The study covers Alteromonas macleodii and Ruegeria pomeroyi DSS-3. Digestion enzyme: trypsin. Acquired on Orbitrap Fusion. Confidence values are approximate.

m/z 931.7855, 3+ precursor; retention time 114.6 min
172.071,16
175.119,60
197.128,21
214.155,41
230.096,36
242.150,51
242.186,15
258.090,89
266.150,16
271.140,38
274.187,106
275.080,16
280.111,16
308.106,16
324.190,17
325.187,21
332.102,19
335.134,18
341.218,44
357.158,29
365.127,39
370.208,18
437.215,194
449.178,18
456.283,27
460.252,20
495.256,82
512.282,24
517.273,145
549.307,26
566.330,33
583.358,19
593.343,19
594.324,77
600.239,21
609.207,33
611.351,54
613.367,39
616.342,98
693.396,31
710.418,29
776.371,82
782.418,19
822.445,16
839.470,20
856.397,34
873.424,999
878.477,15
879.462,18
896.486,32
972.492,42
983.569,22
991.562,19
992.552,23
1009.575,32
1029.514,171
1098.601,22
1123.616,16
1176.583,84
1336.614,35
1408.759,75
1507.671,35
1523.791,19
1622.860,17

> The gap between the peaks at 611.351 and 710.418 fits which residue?
Gap of 99.067 observed, consistent with residue mass 99.068 for valine (V).

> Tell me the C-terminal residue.
R, arginine.

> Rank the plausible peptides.
  QLVNGVVEGIGGYGNC[+57.0215]FGVPC[+57.0215]VGGEVR (0.99)

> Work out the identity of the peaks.
172.071: int NG, 175.119: y1, 197.128: int VP, 214.155: a2, 230.096: int PC[+57.0215]-CO, 242.150: b2, 258.090: int PC[+57.0215], 271.140: int VNG, 274.187: y2, 275.080: int NC[+57.0215], 280.111: int C[+57.0215]F-CO, 308.106: int C[+57.0215]F, 324.190: b3-NH3, 332.102: int GNC[+57.0215], 335.134: int YGN, 341.218: b3, 357.158: int VPC[+57.0215], 365.127: int C[+57.0215]FG, 370.208: int VNGV, 437.215: y8++, 460.252: y4, 495.256: b5-NH3, 512.282: b5, 517.273: y5, 583.358: a6, 593.343: b6-H2O, 594.324: b6-NH3, 611.351: b6, 616.342: y6, 693.396: b7-NH3, 710.418: b7, 776.371: y7, 856.397: y8-NH3, 873.424: y8, 878.477: b9-H2O, 879.462: b9-NH3, 896.486: b9, 972.492: y9, 991.562: b10-H2O, 1009.575: b10, 1029.514: y10, 1123.616: b12, 1176.583: y11, 1336.614: y12, 1507.671: y14
Apparently also in the isolation window: IKVDPNVDWAIPELVR, charge 2, m/z 932.52; its peaks: 242.186: b2, 456.283: b4, 613.367: y5, 983.569: y8, 1098.601: y9, 1408.759: y12, 1523.791: y13, 1622.860: y14